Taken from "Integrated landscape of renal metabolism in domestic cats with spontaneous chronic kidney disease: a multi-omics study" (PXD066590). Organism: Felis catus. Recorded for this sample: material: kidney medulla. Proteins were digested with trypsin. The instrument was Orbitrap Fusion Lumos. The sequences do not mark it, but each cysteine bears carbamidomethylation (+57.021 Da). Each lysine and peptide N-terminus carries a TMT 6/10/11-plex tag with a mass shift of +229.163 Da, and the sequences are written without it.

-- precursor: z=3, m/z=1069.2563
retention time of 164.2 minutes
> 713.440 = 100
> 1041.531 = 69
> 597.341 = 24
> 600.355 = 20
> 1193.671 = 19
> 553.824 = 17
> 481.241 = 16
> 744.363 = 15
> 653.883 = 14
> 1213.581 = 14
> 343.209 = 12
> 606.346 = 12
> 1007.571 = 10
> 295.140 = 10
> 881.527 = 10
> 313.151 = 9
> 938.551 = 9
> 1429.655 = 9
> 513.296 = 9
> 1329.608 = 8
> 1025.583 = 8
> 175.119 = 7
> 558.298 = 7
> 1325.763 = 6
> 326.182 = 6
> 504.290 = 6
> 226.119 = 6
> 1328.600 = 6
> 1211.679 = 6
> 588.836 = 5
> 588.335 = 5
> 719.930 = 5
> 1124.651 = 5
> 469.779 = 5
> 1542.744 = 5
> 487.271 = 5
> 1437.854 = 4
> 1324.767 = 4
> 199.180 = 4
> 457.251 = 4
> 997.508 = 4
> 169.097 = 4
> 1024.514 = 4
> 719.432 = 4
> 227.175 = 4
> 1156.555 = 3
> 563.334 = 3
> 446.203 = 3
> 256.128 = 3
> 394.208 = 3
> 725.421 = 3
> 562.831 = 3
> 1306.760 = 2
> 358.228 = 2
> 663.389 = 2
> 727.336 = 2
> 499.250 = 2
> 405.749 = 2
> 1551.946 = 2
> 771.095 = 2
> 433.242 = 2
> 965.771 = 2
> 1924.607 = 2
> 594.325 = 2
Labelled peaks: 169.097 PA internal, 175.119 y1, 199.180 LL-CO internal, 226.119 PAG internal, 227.175 LL internal, 295.140 TNP-H2O internal, 313.151 TNP internal, 326.182 y3-NH3, 343.209 y3, 358.228 b1, 457.251 y4, 487.271 b2, 499.250 PAGSVS internal, 558.298 y5, 600.355 b3, 713.440 b4, 727.336 y7-NH3, 744.363 y7, 881.527 b6, 938.551 b7, 1007.571 b8-H2O, 1024.514 y10-NH3, 1025.583 b8, 1041.531 y10, 1124.651 b9, 1156.555 y11, 1193.671 b10-H2O, 1211.679 b10, 1213.581 y12, 1306.760 b11-H2O, 1324.767 b11, 1325.763 b11 M+1, 1328.600 y13, 1329.608 y13 M+1, 1429.655 y14, 1437.854 b12, 1542.744 y15
Best match: QELLPAGSVSLIILLTDGDPTVGETNPAR
Confidence in the match: 99%
Modified residues: only the fixed ones; Molecular formula: C138[13C]4H238N35[15N]O47; Calculated monoisotopic mass: 3204.7445 Da; Matched intensity: 73%; Bonds covered: 22 of 28; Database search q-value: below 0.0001; Neutral mass: 3204.747 Da; Residues whose order the peaks leave open: P5-A6, P20-V22, G23-E24, P27-A28